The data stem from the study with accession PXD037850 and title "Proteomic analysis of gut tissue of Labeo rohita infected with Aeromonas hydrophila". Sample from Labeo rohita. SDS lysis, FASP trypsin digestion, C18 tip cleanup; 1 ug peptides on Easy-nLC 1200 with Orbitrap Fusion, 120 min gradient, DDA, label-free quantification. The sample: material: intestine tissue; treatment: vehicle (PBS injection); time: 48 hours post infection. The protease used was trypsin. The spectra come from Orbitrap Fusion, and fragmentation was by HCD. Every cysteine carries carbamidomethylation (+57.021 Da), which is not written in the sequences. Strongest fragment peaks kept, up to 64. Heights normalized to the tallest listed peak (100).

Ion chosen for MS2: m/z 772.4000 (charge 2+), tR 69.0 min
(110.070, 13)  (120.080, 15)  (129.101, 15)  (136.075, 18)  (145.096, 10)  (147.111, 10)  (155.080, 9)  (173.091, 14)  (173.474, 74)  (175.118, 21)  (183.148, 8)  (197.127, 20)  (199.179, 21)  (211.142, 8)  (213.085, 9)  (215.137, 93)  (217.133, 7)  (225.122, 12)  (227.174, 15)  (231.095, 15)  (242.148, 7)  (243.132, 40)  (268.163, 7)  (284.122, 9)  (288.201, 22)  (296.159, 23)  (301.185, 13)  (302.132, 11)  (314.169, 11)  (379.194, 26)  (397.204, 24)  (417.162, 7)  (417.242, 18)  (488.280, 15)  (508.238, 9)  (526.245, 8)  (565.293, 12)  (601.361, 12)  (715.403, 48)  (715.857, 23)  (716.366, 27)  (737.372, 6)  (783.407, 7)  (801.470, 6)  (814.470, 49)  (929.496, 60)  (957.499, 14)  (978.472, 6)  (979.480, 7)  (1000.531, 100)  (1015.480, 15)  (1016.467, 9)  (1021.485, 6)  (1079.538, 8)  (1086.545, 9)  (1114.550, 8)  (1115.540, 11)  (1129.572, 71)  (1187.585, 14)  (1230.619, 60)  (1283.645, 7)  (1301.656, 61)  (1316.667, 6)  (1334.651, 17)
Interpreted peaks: int(AT-CO) at 145.096 | int(AT-H2O) at 155.080 | int(AT) at 173.091 | y1 at 175.118 | int(TE-H2O) at 213.085 | a2 at 215.137 | b2-H2O at 225.122 | int(TE) at 231.095 | b2 at 243.132 | int(ATE-H2O) at 284.122 | y2 at 288.201 | b3-H2O at 296.159 | int(ATE) at 302.132 | b3 at 314.169 | b4-H2O at 397.204 | y3 at 417.242 | y4 at 488.280 | b5-H2O at 526.245 | y10²⁺ at 565.293 | y5 at 601.361 | y6 at 715.403 | y7 at 814.470 | y8 at 929.496 | y9 at 1000.531 | y10 at 1129.572 | y11 at 1230.619 | y12-H2O at 1283.645 | y12 at 1301.656
Sequences that fit: {"EIATEADVNLAELR": "high, 99%"}
Modified residues: none
Formula: C65H110N18O25
Calculated mass: 1542.7890 Da
Intensity explained: 63%
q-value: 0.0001
Protein: Cytochrome b-c1 complex subunit Rieske, mitochondrial (H4Q32_001334, A0ABQ8MKU4)
Position in protein: 182-195
Neutral mass: 1542.785 Da
Order not fixed by the main ion series: E1-I2